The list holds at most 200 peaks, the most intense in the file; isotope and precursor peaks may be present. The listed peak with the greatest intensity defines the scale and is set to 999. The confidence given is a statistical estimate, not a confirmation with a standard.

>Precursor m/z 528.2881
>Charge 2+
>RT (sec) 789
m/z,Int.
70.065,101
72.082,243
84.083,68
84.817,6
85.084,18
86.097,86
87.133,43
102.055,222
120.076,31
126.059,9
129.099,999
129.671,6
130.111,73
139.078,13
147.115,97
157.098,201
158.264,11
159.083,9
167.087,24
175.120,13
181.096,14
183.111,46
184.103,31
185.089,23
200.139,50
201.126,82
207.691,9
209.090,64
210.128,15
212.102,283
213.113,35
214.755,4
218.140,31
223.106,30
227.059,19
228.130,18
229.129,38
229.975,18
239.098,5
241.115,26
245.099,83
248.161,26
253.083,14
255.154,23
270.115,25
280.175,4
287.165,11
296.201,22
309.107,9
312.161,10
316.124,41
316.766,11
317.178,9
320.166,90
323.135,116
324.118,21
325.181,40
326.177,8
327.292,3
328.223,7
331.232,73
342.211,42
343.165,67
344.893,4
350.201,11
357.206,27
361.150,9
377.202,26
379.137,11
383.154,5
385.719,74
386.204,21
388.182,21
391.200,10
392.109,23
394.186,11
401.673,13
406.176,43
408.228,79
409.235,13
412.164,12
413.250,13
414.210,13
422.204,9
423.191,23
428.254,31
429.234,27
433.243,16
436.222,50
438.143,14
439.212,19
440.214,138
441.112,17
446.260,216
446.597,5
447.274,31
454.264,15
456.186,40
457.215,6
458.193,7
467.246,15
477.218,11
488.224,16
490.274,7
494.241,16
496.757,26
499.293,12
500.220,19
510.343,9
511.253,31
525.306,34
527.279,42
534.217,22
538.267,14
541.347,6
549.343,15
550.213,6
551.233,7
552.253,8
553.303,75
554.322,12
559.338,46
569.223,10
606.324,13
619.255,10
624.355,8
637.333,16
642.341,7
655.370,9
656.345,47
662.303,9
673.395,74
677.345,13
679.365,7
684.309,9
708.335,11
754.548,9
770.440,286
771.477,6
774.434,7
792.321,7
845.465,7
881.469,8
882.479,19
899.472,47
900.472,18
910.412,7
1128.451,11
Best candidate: GVEPNIDLAK, probability 0.99
Mods: none
Formula: C46H78N12O16
Calculated monoisotopic mass: 1054.5659 Da
Precursor error: -4.0 ppm
Matched intensity: 62%
Backbone bonds with an ion: 7 of 9
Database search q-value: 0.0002
From protein: Apoptosis-inducing factor 1, mitochondrial (LOC412212, A0A7M7GQU6)
Residues: 441-450
Peptide ends: one end was not made by the enzyme
Order not fixed by the main ion series: G1-V2, L8-A9
Interpreted peaks: imm. P = 70.065, imm. V = 72.082, imm. K-NH3 = 84.083, imm. L/I = 86.097, imm. E = 102.055, a2 = 129.099, y1 = 147.115, b2 = 157.098, y2-H2O = 200.139, y2-NH3 = 201.126, int PN = 212.102, int NI = 228.130, y5^2 = 280.175, int PNI = 325.181, y3 = 331.232, int NID = 343.165, y7-NH3^2 = 377.202, y7^2 = 385.719, y4-H2O = 428.254, y4-NH3 = 429.234, int VEPN = 440.214, y4 = 446.260, y5-H2O = 541.347, int PNIDL = 553.303, y5 = 559.338, y6-H2O = 655.370, y6-NH3 = 656.345, y6 = 673.395, b7-NH3 = 708.335, y7 = 770.440, y8-H2O = 881.469, y8-NH3 = 882.479, y8 = 899.472, y8 13C = 900.472

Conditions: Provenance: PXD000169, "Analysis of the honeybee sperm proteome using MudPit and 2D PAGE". This sample is of Apis mellifera origin. Sample details: material: sperm; time: adult male, 2-3 weeks after emergence; method: MudPIT, strong cation exchange then C18, Agilent QTOF. The enzyme used for digestion was trypsin.